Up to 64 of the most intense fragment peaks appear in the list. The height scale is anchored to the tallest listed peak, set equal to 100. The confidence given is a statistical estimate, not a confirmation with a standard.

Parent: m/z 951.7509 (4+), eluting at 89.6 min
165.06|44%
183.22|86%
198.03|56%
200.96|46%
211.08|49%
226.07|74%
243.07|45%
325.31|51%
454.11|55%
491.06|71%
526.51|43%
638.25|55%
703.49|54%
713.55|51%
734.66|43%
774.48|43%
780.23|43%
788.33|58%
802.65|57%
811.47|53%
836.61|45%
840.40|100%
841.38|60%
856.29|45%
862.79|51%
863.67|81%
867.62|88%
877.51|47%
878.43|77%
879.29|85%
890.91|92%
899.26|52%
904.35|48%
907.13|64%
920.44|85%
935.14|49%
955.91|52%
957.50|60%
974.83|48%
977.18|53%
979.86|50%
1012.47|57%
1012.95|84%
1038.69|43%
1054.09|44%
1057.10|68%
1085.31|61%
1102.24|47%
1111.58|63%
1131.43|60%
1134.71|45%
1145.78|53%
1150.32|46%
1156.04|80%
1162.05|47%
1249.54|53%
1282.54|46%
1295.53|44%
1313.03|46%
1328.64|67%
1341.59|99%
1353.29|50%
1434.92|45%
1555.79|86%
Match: [+57.0215]-APLPNLEALHQVEIELSEHALTTDTAIHTDNLLK
How sure: outside chance
Neutral mass: 3802.974 Da
Assigned peaks: a2 at 198.03 | b2 at 226.07 | y6 at 703.49 | y7 at 840.40 | y7 iso1 at 841.38 | y20 2+ at 1111.58 | y31 3+ at 1156.04 | b23 2+ or y23 2+ at 1282.54 | y12 at 1341.59 | y14 at 1555.79

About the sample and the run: The enzyme used for digestion was trypsin. Frag. method: HCD. The fragment scans are low resolution (about ±0.5 m/z).